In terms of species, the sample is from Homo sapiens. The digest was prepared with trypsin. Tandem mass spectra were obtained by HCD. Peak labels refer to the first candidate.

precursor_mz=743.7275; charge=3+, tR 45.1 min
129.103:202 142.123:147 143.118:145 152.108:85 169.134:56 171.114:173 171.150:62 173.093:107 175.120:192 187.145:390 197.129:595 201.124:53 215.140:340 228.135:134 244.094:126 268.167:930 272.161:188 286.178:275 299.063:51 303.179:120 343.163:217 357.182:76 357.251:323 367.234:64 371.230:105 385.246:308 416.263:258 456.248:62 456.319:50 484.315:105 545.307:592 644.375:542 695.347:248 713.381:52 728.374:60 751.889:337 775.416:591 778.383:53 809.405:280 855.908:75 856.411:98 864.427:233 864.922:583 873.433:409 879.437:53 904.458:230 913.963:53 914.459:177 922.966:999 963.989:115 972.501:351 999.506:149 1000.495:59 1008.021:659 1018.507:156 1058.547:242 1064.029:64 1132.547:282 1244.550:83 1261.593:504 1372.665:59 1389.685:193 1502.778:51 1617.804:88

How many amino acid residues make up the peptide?
19 amino acid residues.

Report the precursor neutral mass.
2228.161 Da; that is (m/z − 1.00728) times 3.

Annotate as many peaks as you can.
175.120 is y1 +R; 303.179 is y2 +Q; 416.263 is y3 +L; 545.307 is y4 +E; 644.375 is y5 +V; 775.416 is y6 +M; 904.458 is y7 +E; 1018.507 is y8 +N; 1132.547 is y9 +N; 1261.593 is y10 +E; 1389.685 is y11 +K; 695.347 is y11++; 1502.778 is y12 +L; 751.889 is y12++; 1617.804 is y13 +D; 809.405 is y13++; 873.433 is y14++ +Q; 922.966 is y15++ +V; 972.501 is y16++ +V; 1008.021 is y17++ +A; 1058.547 is y18++ +T; 215.140 is b2 +LT; 286.178 is b3 +A; 385.246 is b4 +V; 484.315 is b5 +V; 1000.495 is y8-H2O; 1372.665 is y11-NH3; 864.427 is y14-H2O++; 864.922 is y14-NH3++; 913.963 is y15-H2O++; 914.459 is y15-NH3++; 999.506 is y17-NH3++; 197.129 is b2-H2O; 268.167 is b3-H2O; 367.234 is b4-H2O; 187.145 is a2; 357.251 is a4; 456.319 is a5; 143.118 is int. AV-CO; 171.114 is int. AV; 173.093 is int. TA; 228.135 is int. VQ; 244.094 is int. QD; 272.161 is int. TAV; 343.163 is int. VQD; 371.230 is int. LKE; 456.248 is int. VQDL

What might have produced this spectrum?
#1 LTAVVQDLKENNEMVELQR [very strong, 99%]

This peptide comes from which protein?
Protein bicaudal D homolog 1 (BICD1, Q96G01), residues 133 to 151.

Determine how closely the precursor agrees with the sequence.
The computed m/z is 743.7230; the error is therefore +6.1 ppm.

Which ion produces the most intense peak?
The ion at m/z 922.966 is y15++, corresponding to the last 15 residues (VQDLKENNEMVELQR), charge 2+.